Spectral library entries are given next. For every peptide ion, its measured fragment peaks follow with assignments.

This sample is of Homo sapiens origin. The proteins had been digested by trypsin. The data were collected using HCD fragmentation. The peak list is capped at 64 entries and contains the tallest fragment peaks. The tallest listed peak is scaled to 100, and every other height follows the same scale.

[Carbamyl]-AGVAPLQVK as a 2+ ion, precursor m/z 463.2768
101.071 / 5 <Q immonium>
104.053 / 21
110.071 / 9
115.050 / 19 <b1>
120.081 / 39
129.102 / 58 <y1-H2O>
136.075 / 100
137.103 / 9
137.116 / 15
143.118 / 12
147.112 / 6 <y1>
155.127 / 24
157.097 / 25
159.091 / 10
159.112 / 6
167.154 / 11
171.112 / 9
171.149 / 7
172.071 / 22 <b2>
183.113 / 6
185.127 / 11
185.164 / 6
195.149 / 9
199.180 / 13
200.139 / 7
201.123 / 7
223.144 / 12
228.134 / 21 <int. GVA>
242.149 / 6
243.144 / 35 <a3>
254.195 / 6
271.139 / 40 <b3>
292.691 / 13 <y5++>
299.138 / 29
325.232 / 10
334.139 / 6
339.202 / 11 <int. PLQ>
360.028 / 9
410.240 / 6 <int. APLQ>
430.088 / 7
459.241 / 10
475.309 / 5
508.279 / 20
541.343 / 7
552.359 / 6
584.376 / 57 <y5>
586.309 / 6
598.330 / 11
601.343 / 29
653.431 / 6
654.436 / 8
655.412 / 75 <y6>
699.378 / 9
701.334 / 16
704.405 / 11
764.405 / 21
770.417 / 25
795.458 / 18
811.502 / 21 <y8>
814.418 / 7
823.535 / 6
824.540 / 27
829.490 / 13
918.493 / 5
P(correct): 0.98

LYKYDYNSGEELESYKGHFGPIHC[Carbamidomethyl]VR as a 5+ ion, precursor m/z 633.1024
223.109 / 8 <int. SY-CO>
226.121 / 7
231.097 / 7 <int. EE-CO>
241.082 / 7 <int. EE-H2O>
243.135 / 11 <int. EL>
249.160 / 45 <a2>
251.104 / 13 <int. SY>
259.093 / 8 <int. EE>
274.103 / 12 <int. SGE>
274.187 / 9 <y2>
277.155 / 12 <b2>
279.095 / 10 <int. YD>
286.143 / 12 <y4++>
292.165 / 16 <int. YK>
298.386 / 8
316.115 / 12 <int. GEE>
361.183 / 8
403.144 / 9 <int. SGEE>
407.198 / 10
410.207 / 9
434.218 / 34 <y3>
493.759 / 19
544.241 / 13 <b9-NH3++>
556.403 / 8
556.941 / 11
570.257 / 15 <int. YKYD>
571.282 / 63 <y4>
573.278 / 11
590.294 / 12 <y10++>
654.347 / 18 <y11++>
683.346 / 12 <b5>
684.345 / 16
686.370 / 12
735.034 / 10
779.394 / 59 <y13++>
781.409 / 58 <y6>
782.427 / 17
834.922 / 16 <y14-H2O++>
835.408 / 14 <y14-NH3++>
838.438 / 100 <y7>
843.916 / 76 <y14++>
846.393 / 13 <b6>
900.452 / 32 <y15++>
901.468 / 11
906.427 / 13
939.426 / 12
964.982 / 13 <y16++>
985.510 / 48 <y8>
1087.463 / 12 <b9-NH3>
1122.557 / 18 <y9>
1179.585 / 47 <y10>
1180.573 / 11
P(correct): 0.99

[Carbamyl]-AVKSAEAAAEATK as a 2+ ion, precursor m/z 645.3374
101.071 / 9
102.055 / 9 <E immonium>
110.071 / 36
115.087 / 7
120.081 / 13
127.086 / 71
129.102 / 100 <y1-H2O>
130.086 / 22 <y1-NH3>
131.081 / 7
133.043 / 8
136.075 / 19
143.118 / 95
144.113 / 10
147.113 / 29 <y1>
158.092 / 9
159.076 / 16
166.691 / 8
169.097 / 7
171.113 / 39
173.091 / 8
173.128 / 7
175.119 / 34
188.139 / 13
195.076 / 7
199.180 / 12
201.086 / 12
201.123 / 6
214.118 / 15 <b2>
224.103 / 7
232.140 / 6
242.114 / 8
248.160 / 21 <y2>
271.176 / 7
272.124 / 22 <int. AEA>
284.160 / 8
288.117 / 8 <int. SAE>
295.139 / 11
299.171 / 8
319.197 / 22 <y3>
325.150 / 8
325.186 / 11 <b3-NH3>
342.212 / 12 <b3>
343.161 / 19 <int. AEAA>
359.156 / 8 <int. SAEA>
412.181 / 9
414.197 / 7
430.193 / 11
448.240 / 27 <y4>
472.207 / 6
501.226 / 9
519.276 / 23 <y5>
590.315 / 29 <y6>
612.264 / 7
661.352 / 25 <y7>
772.383 / 7 <y8-H2O>
790.395 / 33 <y8>
855.408 / 11
861.433 / 32 <y9>
895.455 / 7
911.943 / 6
930.453 / 8 <y10-H2O>
948.464 / 62 <y10>
1076.557 / 14 <y11>
1102.542 / 10
P(correct): 0.99

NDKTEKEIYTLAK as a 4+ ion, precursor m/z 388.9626
119.050 / 8
129.103 / 33 <y1-H2O>
130.087 / 15 <y1-NH3>
136.076 / 100 <Y immonium>
147.113 / 26 <y1>
157.134 / 2 <int. LA-CO>
175.120 / 3
185.128 / 2 <int. LA>
187.145 / 9 <int. TL-CO>
195.114 / 2
197.129 / 10 <int. TL-H2O>
200.140 / 6 <y2-H2O>
201.124 / 3 <y2-NH3>
202.085 / 3 <a2>
209.093 / 2
215.140 / 9 <int. TL>
218.151 / 37 <y2>
226.119 / 3
230.078 / 4 <b2>
240.135 / 3
282.110 / 5
296.125 / 4
324.122 / 2
331.235 / 22 <y3>
341.148 / 3 <b3-NH3>
359.194 / 2 <int. KTE>
360.192 / 2
371.235 / 2
414.199 / 3 <b7-H2O++>
414.270 / 2 <y4-H2O>
414.695 / 3 <b7-NH3++>
423.205 / 4 <b7++>
430.244 / 2
432.283 / 23 <y4>
435.919 / 2
457.238 / 3
459.221 / 2 <b4>
465.751 / 6
470.227 / 2
471.231 / 2 <b8-NH3++>
473.716 / 2
474.271 / 4
474.598 / 2
479.747 / 4 <b8++>
482.223 / 3
488.236 / 3 <int. TEKE>
490.260 / 2
504.736 / 2
538.765 / 2
547.285 / 4
573.329 / 2
577.337 / 7 <y5-H2O>
588.252 / 3
589.336 / 2
595.349 / 5 <y5>
598.326 / 2
601.321 / 2
606.287 / 2
690.416 / 2 <y6-H2O>
810.376 / 2
811.354 / 3
827.389 / 2 <b7-H2O>
828.379 / 6 <b7-NH3>
845.408 / 3 <b7>
P(correct): 0.99